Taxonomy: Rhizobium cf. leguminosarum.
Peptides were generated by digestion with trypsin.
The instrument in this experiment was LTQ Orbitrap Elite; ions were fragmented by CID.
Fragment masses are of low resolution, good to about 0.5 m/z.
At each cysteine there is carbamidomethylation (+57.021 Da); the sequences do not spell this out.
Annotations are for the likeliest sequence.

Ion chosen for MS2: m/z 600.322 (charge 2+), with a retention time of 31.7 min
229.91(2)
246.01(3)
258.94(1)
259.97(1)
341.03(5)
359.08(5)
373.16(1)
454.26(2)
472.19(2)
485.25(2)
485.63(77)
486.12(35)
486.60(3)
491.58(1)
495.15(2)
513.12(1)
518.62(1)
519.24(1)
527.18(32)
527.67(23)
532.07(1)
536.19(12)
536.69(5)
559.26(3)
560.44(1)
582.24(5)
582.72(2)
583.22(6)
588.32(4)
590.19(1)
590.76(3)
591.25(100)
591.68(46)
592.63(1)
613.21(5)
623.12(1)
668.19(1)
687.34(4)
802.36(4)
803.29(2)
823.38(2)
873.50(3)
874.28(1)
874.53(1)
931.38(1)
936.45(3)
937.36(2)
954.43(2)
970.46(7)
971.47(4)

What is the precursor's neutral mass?
Evaluating 2 × (m/z − 1.00728) gives 1198.629 Da.

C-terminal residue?
It is arginine (R).

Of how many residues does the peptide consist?
12 amino acid residues.

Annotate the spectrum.
246.01 (y2), 359.08 (y3), 559.26 (y5), 687.34 (y6), 802.36 (y7), 873.50 (y8), 970.46 (y9), 485.63 (y9++), 536.19 (y10++), 229.91 (b3), 954.43 (b10), 527.18 (y10-H2O++), 936.45 (b10-H2O), 613.21 (a7), 591.25 (p-H2O++), 560.44 (y5 M+1), 803.29 (y7 M+1), 971.47 (y9 M+1)

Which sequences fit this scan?
AGTPADQSLIAR
Confidence: 99%
Could also be: none found

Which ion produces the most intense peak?
The annotation at m/z 591.25 is p-H2O++, which stands for the whole peptide after loss of water.